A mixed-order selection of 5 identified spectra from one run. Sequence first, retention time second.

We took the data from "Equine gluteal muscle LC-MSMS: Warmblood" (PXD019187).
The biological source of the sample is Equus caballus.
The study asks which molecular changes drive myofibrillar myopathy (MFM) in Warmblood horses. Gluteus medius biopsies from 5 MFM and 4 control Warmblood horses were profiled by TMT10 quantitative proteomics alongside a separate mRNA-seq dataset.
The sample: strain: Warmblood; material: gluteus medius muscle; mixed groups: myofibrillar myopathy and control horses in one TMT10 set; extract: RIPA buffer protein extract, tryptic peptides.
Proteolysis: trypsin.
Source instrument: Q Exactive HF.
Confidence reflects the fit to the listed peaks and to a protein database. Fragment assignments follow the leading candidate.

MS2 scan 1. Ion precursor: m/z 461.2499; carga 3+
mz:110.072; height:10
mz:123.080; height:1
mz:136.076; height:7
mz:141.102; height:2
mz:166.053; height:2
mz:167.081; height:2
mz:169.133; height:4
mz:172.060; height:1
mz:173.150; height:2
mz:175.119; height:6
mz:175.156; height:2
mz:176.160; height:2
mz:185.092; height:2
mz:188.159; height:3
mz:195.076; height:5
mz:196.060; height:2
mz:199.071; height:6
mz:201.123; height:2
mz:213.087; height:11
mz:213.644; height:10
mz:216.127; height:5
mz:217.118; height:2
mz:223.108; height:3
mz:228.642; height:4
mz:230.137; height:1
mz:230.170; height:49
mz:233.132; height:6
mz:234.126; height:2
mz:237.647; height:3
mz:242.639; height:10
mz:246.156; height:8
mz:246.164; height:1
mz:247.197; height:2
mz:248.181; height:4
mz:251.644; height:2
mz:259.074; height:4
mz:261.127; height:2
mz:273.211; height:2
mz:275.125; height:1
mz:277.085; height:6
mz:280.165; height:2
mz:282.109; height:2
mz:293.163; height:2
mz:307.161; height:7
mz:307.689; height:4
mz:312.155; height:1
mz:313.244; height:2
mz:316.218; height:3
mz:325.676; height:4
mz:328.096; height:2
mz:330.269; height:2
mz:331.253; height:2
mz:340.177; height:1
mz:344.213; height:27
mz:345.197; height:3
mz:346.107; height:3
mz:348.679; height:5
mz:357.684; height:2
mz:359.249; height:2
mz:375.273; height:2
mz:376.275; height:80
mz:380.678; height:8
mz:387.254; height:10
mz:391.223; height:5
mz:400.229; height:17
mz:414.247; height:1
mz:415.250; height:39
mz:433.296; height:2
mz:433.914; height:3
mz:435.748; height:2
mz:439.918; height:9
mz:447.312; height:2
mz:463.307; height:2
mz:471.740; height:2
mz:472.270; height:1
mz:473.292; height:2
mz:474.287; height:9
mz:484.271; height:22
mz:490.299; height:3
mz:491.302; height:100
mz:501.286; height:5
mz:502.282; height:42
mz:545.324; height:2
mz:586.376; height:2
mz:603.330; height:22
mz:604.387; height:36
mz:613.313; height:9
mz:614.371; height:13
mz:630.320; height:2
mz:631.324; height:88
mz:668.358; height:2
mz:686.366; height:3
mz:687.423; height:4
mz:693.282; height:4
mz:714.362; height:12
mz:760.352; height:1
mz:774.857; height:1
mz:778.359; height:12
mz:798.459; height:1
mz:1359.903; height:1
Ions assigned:
* 376.28 = y1 +K[TMT6plex]
* 491.30 = y2 +D
* 246.16 = y2^2+
* 604.39 = y3 +I
* 344.21 = b1 +[TMT6plex]-N
* 415.25 = b2 +A
* 502.28 = b3 +S
* 631.32 = b4 +E
* 778.36 = b5 +M[Oxidation]
* 359.25 = y1-NH3
* 473.29 = y2-H2O
* 586.38 = y3-H2O
* 687.42 = y4-CH4SO
* 484.27 = b3-H2O
* 613.31 = b4-H2O
* 714.36 = b5-CH4SO
* 760.35 = b5-H2O
* 316.22 = a1
* 387.25 = a2
* 474.29 = a3
* 603.33 = a4
* 439.92 = precursor-CH4SO^3+
* 233.13 = internal M[Oxidation]I-CO
* 259.07 = internal EM[Oxidation]-H2O
* 261.13 = internal M[Oxidation]I
* 277.09 = internal EM[Oxidation]
* 230.17 = cleaved tag
Interpretation: [TMT6plex]-NASEM[Oxidation]IDK[TMT6plex] (confidence 99%)
tR = 37.3 min

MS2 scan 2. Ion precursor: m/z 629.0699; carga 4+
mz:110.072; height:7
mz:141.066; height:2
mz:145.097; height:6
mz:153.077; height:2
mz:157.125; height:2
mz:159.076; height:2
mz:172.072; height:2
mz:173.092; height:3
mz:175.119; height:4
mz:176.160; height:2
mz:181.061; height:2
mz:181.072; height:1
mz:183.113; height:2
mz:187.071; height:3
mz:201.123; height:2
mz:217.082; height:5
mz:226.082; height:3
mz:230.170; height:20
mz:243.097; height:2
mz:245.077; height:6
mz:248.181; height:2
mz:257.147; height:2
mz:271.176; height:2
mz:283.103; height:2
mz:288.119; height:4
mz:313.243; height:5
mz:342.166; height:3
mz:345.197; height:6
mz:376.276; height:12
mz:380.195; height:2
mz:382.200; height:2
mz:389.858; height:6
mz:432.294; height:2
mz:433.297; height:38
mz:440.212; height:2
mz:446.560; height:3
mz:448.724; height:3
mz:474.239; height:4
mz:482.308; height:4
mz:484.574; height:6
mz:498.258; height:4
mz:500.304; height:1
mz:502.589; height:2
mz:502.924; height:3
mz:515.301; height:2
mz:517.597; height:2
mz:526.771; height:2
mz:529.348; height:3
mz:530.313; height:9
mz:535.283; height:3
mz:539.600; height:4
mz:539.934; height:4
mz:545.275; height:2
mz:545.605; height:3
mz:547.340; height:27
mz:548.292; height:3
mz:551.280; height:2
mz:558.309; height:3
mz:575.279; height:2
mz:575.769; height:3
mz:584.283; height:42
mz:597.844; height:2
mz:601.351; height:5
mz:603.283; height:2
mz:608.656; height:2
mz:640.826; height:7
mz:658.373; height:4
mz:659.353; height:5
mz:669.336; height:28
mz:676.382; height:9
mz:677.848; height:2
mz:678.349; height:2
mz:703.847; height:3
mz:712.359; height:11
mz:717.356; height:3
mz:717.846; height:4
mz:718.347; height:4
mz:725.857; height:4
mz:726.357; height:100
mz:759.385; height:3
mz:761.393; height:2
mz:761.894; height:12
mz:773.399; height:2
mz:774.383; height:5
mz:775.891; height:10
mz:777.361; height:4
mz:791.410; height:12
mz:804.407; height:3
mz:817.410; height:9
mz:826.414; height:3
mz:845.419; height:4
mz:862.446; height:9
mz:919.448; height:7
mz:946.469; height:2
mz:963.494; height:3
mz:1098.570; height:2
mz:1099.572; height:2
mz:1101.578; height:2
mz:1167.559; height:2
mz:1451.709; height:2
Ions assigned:
* 376.28 = y1 +K[TMT6plex]
* 433.30 = y2 +G
* 547.34 = y3 +N
* 676.38 = y4 +E
* 791.41 = y5 +D
* 862.45 = y6 +A
* 963.49 = y7 +T
* 345.20 = b1 +[TMT6plex]-D
* 474.24 = b2 +E
* 603.28 = b3 +E
* 759.39 = b4 +R
* 380.20 = b4^2+
* 448.72 = b5^2+ +H
* 498.26 = b6^2+ +V
* 526.77 = b7^2+ +G
* 1167.56 = b8 +D
* 584.28 = b8^2+
* 389.86 = b8^3+
* 640.83 = b9^2+ +L
* 669.34 = b10^2+ +G
* 446.56 = b10^3+
* 1451.71 = b11 +N
* 726.36 = b11^2+
* 484.57 = b11^3+
* 775.89 = b12^2+ +V
* 517.60 = b12^3+
* 826.41 = b13^2+ +T
* 551.28 = b13^3+
* 919.45 = b15^2+ +AD
* 530.31 = y3-NH3
* 658.37 = y4-H2O
* 659.35 = y4-NH3
* 773.40 = y5-H2O
* 774.38 = y5-NH3
* 845.42 = y6-NH3
* 946.47 = y7-NH3
* 440.21 = b5-NH3^2+
* 575.77 = b8-NH3^2+
* 717.36 = b11-H2O^2+
* 717.85 = b11-NH3^2+
* 817.41 = b13-H2O^2+
* 145.10 = internal TA-CO
* 159.08 = internal AD-CO
* 172.07 = internal GN
* 173.09 = internal TA
* 183.11 = internal VT-H2O
* 187.07 = internal AD
* 201.12 = internal VT
* 217.08 = internal DE-CO
* 245.08 = internal DE
* 288.12 = internal TAD
* 110.07 = Imm-H
* 230.17 = cleaved tag
* 718.35 = b11-NH3^2+ isotope
Interpretation: [TMT6plex]-DEERHVGDLGNVTADENGK[TMT6plex] (confidence 99%)
tR = 44.2 min

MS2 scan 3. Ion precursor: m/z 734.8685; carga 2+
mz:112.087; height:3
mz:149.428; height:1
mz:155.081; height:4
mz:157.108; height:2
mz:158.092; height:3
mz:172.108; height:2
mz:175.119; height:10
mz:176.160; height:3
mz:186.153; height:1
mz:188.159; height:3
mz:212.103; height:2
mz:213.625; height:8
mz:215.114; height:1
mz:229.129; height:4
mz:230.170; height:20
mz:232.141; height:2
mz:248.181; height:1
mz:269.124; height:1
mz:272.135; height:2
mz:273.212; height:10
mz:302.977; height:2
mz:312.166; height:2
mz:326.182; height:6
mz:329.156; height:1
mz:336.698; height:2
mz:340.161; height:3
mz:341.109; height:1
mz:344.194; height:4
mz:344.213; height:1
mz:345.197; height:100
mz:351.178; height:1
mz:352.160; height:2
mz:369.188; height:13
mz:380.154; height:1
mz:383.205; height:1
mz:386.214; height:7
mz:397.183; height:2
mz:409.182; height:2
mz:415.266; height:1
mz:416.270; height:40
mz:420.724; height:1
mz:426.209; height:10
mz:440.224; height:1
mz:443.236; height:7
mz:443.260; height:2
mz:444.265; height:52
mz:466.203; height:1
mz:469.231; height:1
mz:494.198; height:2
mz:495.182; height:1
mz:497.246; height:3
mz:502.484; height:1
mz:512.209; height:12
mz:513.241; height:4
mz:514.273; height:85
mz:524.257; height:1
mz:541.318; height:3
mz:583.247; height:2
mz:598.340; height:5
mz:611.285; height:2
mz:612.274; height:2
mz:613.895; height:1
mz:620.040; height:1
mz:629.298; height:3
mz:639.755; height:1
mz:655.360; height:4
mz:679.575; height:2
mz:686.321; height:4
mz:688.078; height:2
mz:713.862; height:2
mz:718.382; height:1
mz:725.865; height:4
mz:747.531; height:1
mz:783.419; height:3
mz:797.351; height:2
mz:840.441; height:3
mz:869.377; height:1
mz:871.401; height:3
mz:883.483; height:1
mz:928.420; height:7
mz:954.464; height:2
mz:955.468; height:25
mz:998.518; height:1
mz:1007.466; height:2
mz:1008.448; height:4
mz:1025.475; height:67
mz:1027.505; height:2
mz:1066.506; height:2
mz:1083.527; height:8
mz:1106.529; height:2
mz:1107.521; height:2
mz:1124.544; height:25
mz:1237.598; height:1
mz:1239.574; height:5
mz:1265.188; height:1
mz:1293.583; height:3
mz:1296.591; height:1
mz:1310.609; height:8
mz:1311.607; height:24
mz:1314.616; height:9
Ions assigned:
* 175.12 = y1 +R
* 232.14 = y2 +G
* 386.21 = y4 +PG
* 443.24 = y5 +G
* 514.27 = y6 +A
* 629.30 = y7 +D
* 686.32 = y8 +G
* 871.40 = y10 +GQ
* 928.42 = y11 +G
* 1025.48 = y12 +P
* 513.24 = y12^2+
* 1124.54 = y13 +V
* 345.20 = b1 +[TMT6plex]-D
* 444.27 = b2 +V
* 541.32 = b3 +P
* 598.34 = b4 +G
* 655.36 = b5 +G
* 783.42 = b6 +Q
* 840.44 = b7 +G
* 955.47 = b8 +D
* 1083.53 = b10 +AG
* 1237.60 = b12 +PG
* 157.11 = y1-H2O
* 158.09 = y1-NH3
* 215.11 = y2-NH3
* 272.14 = y3-NH3
* 369.19 = y4-NH3
* 426.21 = y5-NH3
* 497.25 = y6-NH3
* 611.29 = y7-H2O
* 612.27 = y7-NH3
* 797.35 = y9-NH3
* 1007.47 = y12-H2O
* 1008.45 = y12-NH3
* 1106.53 = y13-H2O
* 1107.52 = y13-NH3
* 1066.51 = b10-NH3
* 416.27 = a2
* 725.87 = precursor-H2O^2+
* 155.08 = internal PG
* 212.10 = internal PGG
* 269.12 = internal GPGG
* 340.16 = internal PGGQ
* 397.18 = internal PGGQG
* 512.21 = internal PGGQGD
* 112.09 = Imm-R-NH3
* 230.17 = cleaved tag
Interpretation: [TMT6plex]-DVPGGQGDAGPGGR (confidence 99%)
tR = 33.1 min

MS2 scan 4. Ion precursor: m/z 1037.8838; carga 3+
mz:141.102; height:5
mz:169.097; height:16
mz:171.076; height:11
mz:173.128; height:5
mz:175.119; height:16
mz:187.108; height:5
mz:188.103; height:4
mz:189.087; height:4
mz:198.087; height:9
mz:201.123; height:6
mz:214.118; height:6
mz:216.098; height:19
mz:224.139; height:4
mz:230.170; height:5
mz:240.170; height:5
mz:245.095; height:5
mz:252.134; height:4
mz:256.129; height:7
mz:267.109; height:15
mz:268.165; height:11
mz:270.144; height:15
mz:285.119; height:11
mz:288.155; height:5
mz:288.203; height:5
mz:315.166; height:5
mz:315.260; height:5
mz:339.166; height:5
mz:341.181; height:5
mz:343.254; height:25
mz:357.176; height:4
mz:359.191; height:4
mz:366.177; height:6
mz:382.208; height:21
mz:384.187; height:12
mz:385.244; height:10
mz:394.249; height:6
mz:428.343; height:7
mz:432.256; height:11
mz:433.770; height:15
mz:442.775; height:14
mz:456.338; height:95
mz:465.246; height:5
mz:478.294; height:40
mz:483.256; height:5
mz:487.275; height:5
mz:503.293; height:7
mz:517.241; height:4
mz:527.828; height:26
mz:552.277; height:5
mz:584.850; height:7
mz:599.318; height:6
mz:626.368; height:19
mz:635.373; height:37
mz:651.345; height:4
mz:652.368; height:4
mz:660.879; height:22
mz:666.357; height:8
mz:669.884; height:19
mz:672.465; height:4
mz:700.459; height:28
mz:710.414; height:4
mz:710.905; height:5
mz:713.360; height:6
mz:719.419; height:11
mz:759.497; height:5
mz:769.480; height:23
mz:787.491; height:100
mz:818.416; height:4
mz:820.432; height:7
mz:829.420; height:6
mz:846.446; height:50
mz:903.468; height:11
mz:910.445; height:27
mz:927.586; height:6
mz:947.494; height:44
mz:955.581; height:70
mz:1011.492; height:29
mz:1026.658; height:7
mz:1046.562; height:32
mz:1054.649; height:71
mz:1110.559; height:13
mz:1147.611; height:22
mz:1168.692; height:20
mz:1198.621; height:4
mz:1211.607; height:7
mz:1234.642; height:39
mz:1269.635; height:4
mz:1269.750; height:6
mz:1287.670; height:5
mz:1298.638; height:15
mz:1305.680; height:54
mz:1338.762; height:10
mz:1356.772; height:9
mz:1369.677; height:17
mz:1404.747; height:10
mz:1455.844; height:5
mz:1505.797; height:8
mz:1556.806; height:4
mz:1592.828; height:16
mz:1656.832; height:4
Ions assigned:
* 175.12 = y1 +R
* 288.20 = y2 +L
* 432.26 = y4 +GS
* 503.29 = y5 +A
* 666.36 = y6 +Y
* 910.45 = y8 +PM[Oxidation]
* 1011.49 = y9 +T
* 1110.56 = y10 +V
* 1211.61 = y11 +T
* 1298.64 = y12 +S
* 1369.68 = y13 +A
* 1656.83 = y16 +STV
* 343.25 = b1 +[TMT6plex]-L
* 456.34 = b2 +I
* 700.46 = b4 +PF
* 787.49 = b5 +S
* 955.58 = b7 +PA
* 1054.65 = b8 +V
* 1168.69 = b9 +N
* 1269.75 = b10 +T
* 1356.77 = b11 +S
* 1455.84 = b12 +V
* 846.45 = y8-CH4SO
* 947.49 = y9-CH4SO
* 1046.56 = y10-CH4SO
* 1147.61 = y11-CH4SO
* 1234.64 = y12-CH4SO
* 1305.68 = y13-CH4SO
* 1404.75 = y14-CH4SO
* 1505.80 = y15-CH4SO
* 1592.83 = y16-CH4SO
* 769.48 = b5-H2O
* 1338.76 = b11-H2O
* 315.26 = a1
* 428.34 = a2
* 672.47 = a4
* 759.50 = a5
* 927.59 = a7
* 1026.66 = a8
* 141.10 = internal PA-CO
* 169.10 = internal PA
* 171.08 = internal TS-H2O
* 173.13 = internal TV-CO
* 187.11 = internal SV
* 188.10 = internal NT-CO
* 189.09 = internal TS
* 198.09 = internal NT-H2O
* 201.12 = internal TV
* 214.12 = internal VN
* 216.10 = internal NT
* 245.10 = internal PM[Oxidation]
* 256.13 = internal SPA
* 268.17 = internal PAV
* 270.14 = internal TSV-H2O
* 288.16 = internal TSV
* 315.17 = internal VNT
* 359.19 = internal STVA
* 382.21 = internal PAVN
* 483.26 = internal PAVNT
* 599.32 = internal PFSPAV
* 230.17 = cleaved tag
Interpretation: [TMT6plex]-LIPFSPAVNTSVSTVASTVTPM[Oxidation]YAGSLR (confidence 99%)
tR = 91.4 min

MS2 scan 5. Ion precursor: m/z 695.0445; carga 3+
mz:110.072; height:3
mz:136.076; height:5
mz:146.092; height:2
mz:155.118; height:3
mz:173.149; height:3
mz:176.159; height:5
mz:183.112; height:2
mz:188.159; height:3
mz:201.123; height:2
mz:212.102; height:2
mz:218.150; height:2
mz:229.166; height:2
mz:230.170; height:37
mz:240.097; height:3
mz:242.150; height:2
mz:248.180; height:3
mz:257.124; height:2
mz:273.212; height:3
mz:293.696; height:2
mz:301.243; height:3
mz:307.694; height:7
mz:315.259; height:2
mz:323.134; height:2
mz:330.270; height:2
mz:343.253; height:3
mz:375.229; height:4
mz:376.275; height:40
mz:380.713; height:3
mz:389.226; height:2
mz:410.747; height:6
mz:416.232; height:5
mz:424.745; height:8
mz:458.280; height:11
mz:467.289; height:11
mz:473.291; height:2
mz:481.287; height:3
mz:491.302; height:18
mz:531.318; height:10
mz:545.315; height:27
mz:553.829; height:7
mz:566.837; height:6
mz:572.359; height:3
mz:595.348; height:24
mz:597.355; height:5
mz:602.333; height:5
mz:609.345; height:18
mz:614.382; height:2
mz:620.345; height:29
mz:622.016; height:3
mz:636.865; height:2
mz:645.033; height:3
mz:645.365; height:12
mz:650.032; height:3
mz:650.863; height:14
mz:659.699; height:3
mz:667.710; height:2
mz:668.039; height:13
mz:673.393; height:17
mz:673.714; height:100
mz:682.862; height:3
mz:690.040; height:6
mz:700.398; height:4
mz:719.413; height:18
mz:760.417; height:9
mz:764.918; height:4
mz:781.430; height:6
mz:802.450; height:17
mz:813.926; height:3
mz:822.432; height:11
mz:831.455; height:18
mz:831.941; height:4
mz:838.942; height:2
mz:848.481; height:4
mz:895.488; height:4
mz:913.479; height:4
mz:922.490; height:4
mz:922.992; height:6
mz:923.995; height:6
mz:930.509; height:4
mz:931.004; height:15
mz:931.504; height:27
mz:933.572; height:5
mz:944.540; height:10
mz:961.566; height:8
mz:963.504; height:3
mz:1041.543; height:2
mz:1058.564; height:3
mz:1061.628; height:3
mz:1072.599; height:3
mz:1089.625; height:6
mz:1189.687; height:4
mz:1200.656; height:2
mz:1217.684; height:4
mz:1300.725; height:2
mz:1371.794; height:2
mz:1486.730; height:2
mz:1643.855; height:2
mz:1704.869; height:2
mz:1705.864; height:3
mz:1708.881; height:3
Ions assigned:
* 376.28 = y1 +K[TMT6plex]
* 491.30 = y2 +D
* 620.35 = y3 +E
* 719.41 = y4 +V
* 343.25 = b1 +[TMT6plex]-L
* 458.28 = b2 +D
* 614.38 = b3 +R
* 307.69 = b3^2+
* 389.23 = b4^2+ +Y
* 848.48 = b5 +A
* 424.75 = b5^2+
* 961.57 = b6 +I
* 481.29 = b6^2+
* 1089.63 = b7 +Q
* 545.32 = b7^2+
* 1217.68 = b8 +Q
* 609.35 = b8^2+
* 682.86 = b9^2+ +M[Oxidation]
* 473.29 = y2-H2O
* 602.33 = y3-H2O
* 802.45 = y5-CH4SO
* 930.51 = y6-CH4SO
* 1058.56 = y7-CH4SO
* 597.36 = b3-NH3
* 760.42 = b4-NH3
* 380.71 = b4-NH3^2+
* 831.46 = b5-NH3
* 416.23 = b5-NH3^2+
* 944.54 = b6-NH3
* 1072.60 = b7-NH3
* 1200.66 = b8-NH3
* 1300.73 = b9-CH4SO
* 1643.86 = b12-CH4SO
* 315.26 = a1
* 933.57 = a6
* 1061.63 = a7
* 1189.69 = a8
* 673.71 = precursor-CH4SO^3+
* 136.08 = Imm-Y
* 230.17 = cleaved tag
Interpretation: [TMT6plex]-LDRYAIQQM[Oxidation]VEDK[TMT6plex] (confidence 99%)
tR = 58.9 min